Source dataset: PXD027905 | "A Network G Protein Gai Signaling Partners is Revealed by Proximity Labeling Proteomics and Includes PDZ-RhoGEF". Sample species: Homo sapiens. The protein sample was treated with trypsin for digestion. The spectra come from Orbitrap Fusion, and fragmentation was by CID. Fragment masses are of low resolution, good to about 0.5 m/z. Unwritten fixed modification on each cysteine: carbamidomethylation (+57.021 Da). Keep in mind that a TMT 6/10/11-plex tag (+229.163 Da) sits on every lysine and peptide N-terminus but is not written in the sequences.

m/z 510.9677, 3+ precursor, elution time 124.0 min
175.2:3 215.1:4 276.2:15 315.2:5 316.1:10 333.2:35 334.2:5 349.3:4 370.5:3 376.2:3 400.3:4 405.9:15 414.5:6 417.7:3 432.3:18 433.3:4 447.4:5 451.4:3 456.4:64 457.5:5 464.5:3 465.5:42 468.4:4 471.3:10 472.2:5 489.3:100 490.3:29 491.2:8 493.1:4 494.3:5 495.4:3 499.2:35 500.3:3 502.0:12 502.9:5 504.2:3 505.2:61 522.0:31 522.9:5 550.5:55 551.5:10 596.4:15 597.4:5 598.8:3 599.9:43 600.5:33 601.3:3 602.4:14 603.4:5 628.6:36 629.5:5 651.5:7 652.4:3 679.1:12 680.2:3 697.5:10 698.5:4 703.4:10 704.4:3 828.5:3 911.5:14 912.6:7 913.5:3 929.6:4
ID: GIPVTMTIGVGTR
Assignment confidence: high
Also possible: nothing close
Theoretical neutral mass: 1529.8802 Da
Share of listed intensity explained: 78%
Cleavages seen: 10 of 12
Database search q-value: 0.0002
From protein: E3 ubiquitin-protein ligase RNF149 (RNF149, Q8NC42)
Protein's organism: Homo sapiens
Neutral mass: 1529.881 Da
Residues the ladder does not order: G1-I2, P3-V4
Assigned peaks: y5 at 489.3, b7-H2O²⁺ at 456.4, p-H2O³⁺ at 505.2, b9²⁺ at 550.5, b10²⁺ at 599.9, b7²⁺ at 465.5, b11²⁺ at 628.6, y3 at 333.2, b8²⁺ at 522.0, y5 M+1 at 490.3, y4 at 432.3, b6-H2O²⁺ at 405.9, b4 at 596.4, y2 at 276.2, y6 at 602.4, b7-H2O at 911.5, b12²⁺ at 679.1, y3-NH3 at 316.1, y5-H2O at 471.3, b5 at 697.5, y7 at 703.4, b7-H2O M+1 at 912.6, y3-H2O at 315.2, y6 M+1 at 603.4, b4 M+1 at 597.4, y4 M+1 at 433.3, b7 at 929.6, b5 M+1 at 698.5, b2 at 400.3, y9²⁺ at 468.4, b6 at 828.5, y7 M+1 at 704.4, y8²⁺ at 417.7, y1 at 175.2